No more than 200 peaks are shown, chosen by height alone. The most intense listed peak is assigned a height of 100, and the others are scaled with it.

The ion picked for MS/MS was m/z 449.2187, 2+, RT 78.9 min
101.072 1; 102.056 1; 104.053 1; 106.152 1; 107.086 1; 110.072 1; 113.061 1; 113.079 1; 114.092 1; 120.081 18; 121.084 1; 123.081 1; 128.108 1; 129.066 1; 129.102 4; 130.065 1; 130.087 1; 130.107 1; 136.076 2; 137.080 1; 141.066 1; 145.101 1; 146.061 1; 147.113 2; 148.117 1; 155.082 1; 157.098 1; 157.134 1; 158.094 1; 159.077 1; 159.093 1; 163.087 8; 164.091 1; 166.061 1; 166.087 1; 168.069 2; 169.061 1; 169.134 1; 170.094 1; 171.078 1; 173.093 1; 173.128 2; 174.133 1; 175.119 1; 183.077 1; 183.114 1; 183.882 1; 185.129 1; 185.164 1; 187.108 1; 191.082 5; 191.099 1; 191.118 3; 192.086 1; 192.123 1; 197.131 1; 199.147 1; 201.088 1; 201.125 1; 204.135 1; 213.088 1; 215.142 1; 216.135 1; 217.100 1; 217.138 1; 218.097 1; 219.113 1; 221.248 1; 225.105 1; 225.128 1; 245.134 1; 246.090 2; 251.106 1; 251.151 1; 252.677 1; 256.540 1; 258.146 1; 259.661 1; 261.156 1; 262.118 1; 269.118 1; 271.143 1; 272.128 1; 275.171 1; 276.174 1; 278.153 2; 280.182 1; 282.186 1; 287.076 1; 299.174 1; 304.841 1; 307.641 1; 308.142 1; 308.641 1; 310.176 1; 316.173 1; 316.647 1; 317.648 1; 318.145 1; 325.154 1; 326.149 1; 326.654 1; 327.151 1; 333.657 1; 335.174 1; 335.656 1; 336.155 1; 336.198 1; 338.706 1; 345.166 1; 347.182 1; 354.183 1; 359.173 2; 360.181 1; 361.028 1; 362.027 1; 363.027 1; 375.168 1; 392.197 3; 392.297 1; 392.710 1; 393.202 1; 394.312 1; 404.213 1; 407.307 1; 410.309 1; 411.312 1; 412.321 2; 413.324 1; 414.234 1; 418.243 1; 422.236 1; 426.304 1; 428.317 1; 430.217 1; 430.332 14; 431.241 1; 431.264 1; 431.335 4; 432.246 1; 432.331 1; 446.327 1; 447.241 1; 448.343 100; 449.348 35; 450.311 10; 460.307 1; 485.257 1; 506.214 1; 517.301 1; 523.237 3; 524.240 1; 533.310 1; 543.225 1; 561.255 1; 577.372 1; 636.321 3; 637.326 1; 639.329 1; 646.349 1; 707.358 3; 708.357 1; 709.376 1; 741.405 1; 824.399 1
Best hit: [Carbamyl]-FALMNMK (prob. 99%)
Mods: carbamylation on the N-terminus
Formula: C39H64N10O10S2
Monoisotopic mass: 896.4248 Da
Error: -2.2 ppm
Measured neutral mass: 896.423 Da
Residues the ladder does not order: none
What each peak is: imm F 120.08, a1 163.09, b1 191.08, y1-H2O 129.10, y4 523.24, y5 636.32, y6 707.36, y3 392.20, internal-MN 246.09, y2 278.15, y1 147.11, internal-LMN 359.17, b2 262.12, y5 13C 637.33, imm F 13C 121.08, y1-NH3 130.09, y3-NH3 375.17, imm M 104.05, y6 13C 708.36, y4 13C 524.24, internal-LM 245.13, internal-AL 185.13, internal-LM-CO 217.14, internal-MN-CO 218.10, a1 13C 164.09, internal-AL-CO 157.13, y3 13C 393.20, y4-NH3 506.21, b1 13C 192.09, y1-H2O 13C 130.11, y1 13C 148.12, y6^2+ 354.18

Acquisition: Taxonomy: Homo sapiens. Recorded for this sample: material: liver tissue; method: LC-MS/MS, Q Exactive HF. The digestion used trypsin. Dissociation method: HCD.